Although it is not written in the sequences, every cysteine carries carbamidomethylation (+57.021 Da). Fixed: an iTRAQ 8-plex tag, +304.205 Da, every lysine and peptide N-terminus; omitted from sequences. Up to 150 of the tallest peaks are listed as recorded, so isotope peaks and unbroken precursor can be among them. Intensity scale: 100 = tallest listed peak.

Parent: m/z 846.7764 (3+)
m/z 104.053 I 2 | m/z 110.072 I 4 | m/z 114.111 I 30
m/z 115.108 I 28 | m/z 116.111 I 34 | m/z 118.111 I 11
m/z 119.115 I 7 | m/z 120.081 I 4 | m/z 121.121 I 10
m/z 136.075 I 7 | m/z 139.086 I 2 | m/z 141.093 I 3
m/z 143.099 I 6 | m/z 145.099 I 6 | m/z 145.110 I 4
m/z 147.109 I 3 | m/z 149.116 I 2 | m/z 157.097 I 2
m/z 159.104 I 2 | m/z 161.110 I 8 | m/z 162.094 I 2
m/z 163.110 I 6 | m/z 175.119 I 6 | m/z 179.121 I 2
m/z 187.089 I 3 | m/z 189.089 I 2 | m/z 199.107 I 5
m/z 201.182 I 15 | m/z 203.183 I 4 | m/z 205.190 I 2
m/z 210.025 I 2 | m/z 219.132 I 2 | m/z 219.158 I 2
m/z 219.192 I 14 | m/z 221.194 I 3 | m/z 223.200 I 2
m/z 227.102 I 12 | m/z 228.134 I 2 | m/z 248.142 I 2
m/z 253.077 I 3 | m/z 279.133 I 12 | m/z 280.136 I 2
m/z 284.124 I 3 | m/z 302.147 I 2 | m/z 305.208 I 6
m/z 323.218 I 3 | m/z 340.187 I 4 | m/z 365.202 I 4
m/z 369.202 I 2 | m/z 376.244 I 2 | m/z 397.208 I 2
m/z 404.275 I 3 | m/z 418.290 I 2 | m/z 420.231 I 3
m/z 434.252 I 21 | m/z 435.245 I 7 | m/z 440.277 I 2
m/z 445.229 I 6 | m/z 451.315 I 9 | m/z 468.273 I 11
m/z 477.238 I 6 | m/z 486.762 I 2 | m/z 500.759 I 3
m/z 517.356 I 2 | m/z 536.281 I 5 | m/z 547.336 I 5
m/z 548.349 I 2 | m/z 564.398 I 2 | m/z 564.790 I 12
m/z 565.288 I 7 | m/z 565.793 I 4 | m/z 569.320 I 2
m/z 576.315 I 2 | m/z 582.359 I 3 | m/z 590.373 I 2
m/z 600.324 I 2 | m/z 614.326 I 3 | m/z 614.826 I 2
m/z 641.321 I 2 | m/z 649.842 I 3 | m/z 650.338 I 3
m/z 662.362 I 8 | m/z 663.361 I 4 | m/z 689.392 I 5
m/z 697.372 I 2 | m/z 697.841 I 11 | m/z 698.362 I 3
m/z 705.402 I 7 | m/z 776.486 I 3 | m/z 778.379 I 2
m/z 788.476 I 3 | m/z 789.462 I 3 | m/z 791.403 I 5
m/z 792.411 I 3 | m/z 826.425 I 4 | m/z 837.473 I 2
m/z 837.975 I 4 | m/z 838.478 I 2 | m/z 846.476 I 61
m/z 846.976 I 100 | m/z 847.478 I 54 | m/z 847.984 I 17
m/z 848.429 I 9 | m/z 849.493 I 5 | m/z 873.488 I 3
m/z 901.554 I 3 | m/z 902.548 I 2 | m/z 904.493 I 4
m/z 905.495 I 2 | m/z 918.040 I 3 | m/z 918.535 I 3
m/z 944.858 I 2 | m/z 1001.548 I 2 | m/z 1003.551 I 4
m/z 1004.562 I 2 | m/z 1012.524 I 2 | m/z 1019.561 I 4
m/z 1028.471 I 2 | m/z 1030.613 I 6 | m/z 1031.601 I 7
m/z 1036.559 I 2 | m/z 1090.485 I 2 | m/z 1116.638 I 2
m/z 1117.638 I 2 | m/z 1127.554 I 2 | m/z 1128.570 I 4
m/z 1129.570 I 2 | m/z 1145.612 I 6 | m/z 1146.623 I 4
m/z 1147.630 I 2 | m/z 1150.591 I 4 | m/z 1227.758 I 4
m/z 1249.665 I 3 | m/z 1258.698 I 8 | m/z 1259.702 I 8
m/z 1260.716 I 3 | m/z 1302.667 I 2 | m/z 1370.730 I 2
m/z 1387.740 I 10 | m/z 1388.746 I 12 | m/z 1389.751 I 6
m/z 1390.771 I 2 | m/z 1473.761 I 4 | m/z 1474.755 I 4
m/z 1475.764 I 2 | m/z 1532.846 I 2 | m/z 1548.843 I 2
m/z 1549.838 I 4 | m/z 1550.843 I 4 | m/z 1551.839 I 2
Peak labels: y1 at 451.315; y2 at 582.359; y3 at 697.372; y4 at 826.425; y6 at 1012.524; y7 at 1127.554; b1 at 404.275; b6^2 at 435.245; b7^2 at 500.759; b8^2 at 536.281; b9 at 1128.570; b9^2 at 564.790; b10^2 at 614.326; b11^2 at 649.842; y3-18^2 at 340.187; imm(M) at 104.053; imm(H) at 110.072; reporter at 114.111; reporter at 115.108; reporter at 116.111; reporter at 118.111; reporter at 119.115; reporter at 121.121; b9^2 M+1 at 565.288; b9^2 M+2 at 565.793; b10^2 M+1 at 614.826; b11^2 M+1 at 650.338; b9 M+1 at 1129.570
Ranked matches:
  VHGDVGMAGVAIDSVEDMK [90%]
Mods: only the fixed ones
Chemical formula: C94[13C]14H180N28[15N]2O35S2
Monoisotopic mass: 2537.3079 Da
Bonds covered: 13 of 18
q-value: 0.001
Protein match: methylmalonyl-CoA mutase (C7M84_024144, A0A423U1T5)
Protein's organism: Penaeus vannamei
Order not shown by the fragments: H2-G6, S14-V15
Likely also present: EIDEIVLVGGSTR, charge 2, m/z 846.48; its peaks: y1 at 175.119; y5 at 477.238; b2 at 547.336; b3 at 662.362; y7 at 689.392; b4 at 791.403; b5 at 904.493; b6 at 1003.551; b7 at 1116.638; y11 at 1145.612; y12 at 1258.698

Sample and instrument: Sample organism: Penaeus vannamei. The sample: material: hepatopancreas; treatment: white spot syndrome virus infection; time: 12 h post infection. The peptides come from proteins digested with trypsin. What were the spectra measured on? Q Exactive HF.